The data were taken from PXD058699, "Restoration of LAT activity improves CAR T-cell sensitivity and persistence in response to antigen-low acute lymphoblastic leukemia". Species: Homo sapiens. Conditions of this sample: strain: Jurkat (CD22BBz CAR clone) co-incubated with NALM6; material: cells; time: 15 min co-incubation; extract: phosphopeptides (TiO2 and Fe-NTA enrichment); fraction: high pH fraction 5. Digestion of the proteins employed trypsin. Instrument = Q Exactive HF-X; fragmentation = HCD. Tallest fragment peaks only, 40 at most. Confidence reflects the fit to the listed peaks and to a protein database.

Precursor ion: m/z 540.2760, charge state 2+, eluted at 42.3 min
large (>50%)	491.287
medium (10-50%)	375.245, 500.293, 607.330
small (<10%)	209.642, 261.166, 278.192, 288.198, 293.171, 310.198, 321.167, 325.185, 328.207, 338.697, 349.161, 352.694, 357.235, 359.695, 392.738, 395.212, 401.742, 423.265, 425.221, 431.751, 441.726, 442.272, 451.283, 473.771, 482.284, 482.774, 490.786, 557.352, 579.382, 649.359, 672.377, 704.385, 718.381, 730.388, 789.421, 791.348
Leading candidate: FR[Label:13C(6)]DLS[Phospho]PPR[Label:13C(6)] [almost certain, 99%]
Formula: C32[13C]12H71N14O15P
Explained intensity: 69%
Backbone bonds with an ion: 4 of 7
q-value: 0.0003
Protein: CDK5 regulatory subunit-associated protein 2 (CDK5RAP2, Q96SN8)
Position in protein: 1234-1241
Organism: Homo sapiens
Measured neutral mass: 1078.537 Da
Fragment annotation: 261.166 (y2-NH3) | 278.192 (y2) | 293.171 (b2-NH3) | 310.198 (b2) | 352.694 (b6-H3PO4 2+) | 357.235 (y3-H2O) | 375.245 (y3) | 425.221 (b3) | 491.287 (precursor-H3PO4 2+) | 557.352 (y5-H3PO4) | 607.330 (b5-H3PO4) | 672.377 (y6-H3PO4) | 704.385 (b6-H3PO4)